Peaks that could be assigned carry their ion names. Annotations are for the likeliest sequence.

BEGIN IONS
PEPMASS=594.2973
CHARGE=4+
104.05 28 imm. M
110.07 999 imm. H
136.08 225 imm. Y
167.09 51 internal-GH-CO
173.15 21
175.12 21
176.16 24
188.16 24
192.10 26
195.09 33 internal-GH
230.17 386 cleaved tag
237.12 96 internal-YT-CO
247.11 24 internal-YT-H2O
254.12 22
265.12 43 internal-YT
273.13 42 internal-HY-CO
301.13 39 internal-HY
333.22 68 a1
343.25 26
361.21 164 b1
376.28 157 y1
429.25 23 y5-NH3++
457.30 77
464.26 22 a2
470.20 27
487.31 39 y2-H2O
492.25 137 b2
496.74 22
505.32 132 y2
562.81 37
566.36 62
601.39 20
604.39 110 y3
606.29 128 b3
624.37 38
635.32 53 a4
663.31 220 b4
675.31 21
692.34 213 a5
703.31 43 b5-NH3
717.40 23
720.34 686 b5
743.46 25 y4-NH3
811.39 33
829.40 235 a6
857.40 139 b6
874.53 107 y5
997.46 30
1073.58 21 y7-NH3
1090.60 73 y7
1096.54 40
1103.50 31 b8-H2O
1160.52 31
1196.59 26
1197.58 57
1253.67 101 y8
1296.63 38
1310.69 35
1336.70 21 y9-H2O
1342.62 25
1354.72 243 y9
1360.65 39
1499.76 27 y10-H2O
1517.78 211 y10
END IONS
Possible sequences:
  [TMT6plex]-MMNGGHYTYSENRVEK[TMT6plex] (prob. 0.99)
Mods: a TMT 6/10/11-plex tag on the N-terminus and a TMT 6/10/11-plex tag on K16; Molecular formula: C96[13C]8H162N26[15N]2O31S2; Monoisotopic mass: 2373.1611 Da; Share of listed intensity explained: 86%; Bonds covered: 13 of 15; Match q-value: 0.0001; Protein: Parkinson disease protein 7 (PARK7, Q99497); Organism: Homo sapiens; Precursor neutral mass: 2373.160 Da; Order taken from the database: S10-E11, N12-R13

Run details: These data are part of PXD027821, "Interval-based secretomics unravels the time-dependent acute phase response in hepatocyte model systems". organism=Homo sapiens. Sample details: material: secretome (cell culture supernatant). enzyme=trypsin. The instrument used was Q Exactive.